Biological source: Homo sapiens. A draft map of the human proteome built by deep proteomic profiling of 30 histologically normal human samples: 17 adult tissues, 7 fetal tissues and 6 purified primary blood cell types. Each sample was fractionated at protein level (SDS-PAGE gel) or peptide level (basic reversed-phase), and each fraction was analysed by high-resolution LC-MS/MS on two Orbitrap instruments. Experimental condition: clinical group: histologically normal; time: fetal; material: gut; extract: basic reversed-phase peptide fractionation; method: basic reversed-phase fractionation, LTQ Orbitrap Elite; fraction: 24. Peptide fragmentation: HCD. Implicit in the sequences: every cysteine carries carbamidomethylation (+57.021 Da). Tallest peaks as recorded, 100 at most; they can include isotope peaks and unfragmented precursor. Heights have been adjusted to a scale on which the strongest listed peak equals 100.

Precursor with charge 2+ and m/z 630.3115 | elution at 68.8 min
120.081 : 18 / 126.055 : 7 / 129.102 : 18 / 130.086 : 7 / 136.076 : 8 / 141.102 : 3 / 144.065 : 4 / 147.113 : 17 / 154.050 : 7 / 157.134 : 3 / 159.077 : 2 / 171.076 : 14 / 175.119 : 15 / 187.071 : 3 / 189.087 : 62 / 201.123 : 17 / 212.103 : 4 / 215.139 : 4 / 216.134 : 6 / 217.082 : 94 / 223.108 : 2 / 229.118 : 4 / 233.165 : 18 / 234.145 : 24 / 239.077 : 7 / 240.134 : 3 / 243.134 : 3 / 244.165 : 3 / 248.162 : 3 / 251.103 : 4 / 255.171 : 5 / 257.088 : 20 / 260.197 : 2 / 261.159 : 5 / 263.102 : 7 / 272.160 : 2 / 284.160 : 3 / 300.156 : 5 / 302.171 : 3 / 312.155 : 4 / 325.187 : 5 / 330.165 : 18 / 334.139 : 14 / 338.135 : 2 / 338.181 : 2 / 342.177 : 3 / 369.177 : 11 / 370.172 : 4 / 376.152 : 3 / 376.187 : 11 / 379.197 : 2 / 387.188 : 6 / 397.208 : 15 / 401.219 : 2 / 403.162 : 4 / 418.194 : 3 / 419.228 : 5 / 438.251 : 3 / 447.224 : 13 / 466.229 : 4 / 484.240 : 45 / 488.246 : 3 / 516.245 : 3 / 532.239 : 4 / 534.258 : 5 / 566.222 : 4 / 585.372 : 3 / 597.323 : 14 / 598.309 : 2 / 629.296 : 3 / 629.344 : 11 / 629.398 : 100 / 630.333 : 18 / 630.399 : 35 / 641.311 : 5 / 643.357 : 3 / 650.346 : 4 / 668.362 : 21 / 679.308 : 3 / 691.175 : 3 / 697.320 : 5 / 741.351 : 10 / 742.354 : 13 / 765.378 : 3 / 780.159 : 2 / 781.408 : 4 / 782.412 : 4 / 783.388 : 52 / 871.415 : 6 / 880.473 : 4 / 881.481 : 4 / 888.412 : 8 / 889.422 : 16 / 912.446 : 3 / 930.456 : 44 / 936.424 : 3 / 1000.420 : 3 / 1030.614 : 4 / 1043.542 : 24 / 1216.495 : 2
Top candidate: SELFDAISYSK (confident)
Modifications: none | Molecular formula: C57H86N12O20 | Intensity explained: 58% | Protein: Aminopeptidase N (ANPEP, P15144) | Precursor neutral mass: 1258.608 Da
Peaks accounted for: 120.081 -> imm F, 129.102 -> y1-H2O, 130.086 -> y1-NH3, 136.076 -> imm Y, 147.113 -> y1, 159.077 -> internal-DA-CO, 187.071 -> internal-DA, 189.087 -> a2, 201.123 -> internal-IS, 215.139 -> internal-EL-CO, 216.134 -> y2-H2O, 217.082 -> b2, 223.108 -> internal-SY-CO, 233.165 -> internal-LF-CO, 234.145 -> y2, 243.134 -> internal-EL, 251.103 -> internal-SY, 261.159 -> internal-LF, 263.102 -> internal-FD, 272.160 -> internal-AIS, 300.156 -> internal-DAI, 302.171 -> a3, 312.155 -> b3-H2O, 330.165 -> b3, 334.139 -> internal-FDA, 338.135 -> internal-SYS, 376.187 -> internal-LFD, 379.197 -> y3-H2O, 387.188 -> internal-DAIS, 397.208 -> y3, 447.224 -> internal-LFDA, 466.229 -> y4-H2O, 484.240 -> y4, 597.323 -> y5, 650.346 -> y6-H2O, 668.362 -> y6, 765.378 -> y7-H2O, 783.388 -> y7, 912.446 -> y8-H2O, 930.456 -> y8, 1043.542 -> y9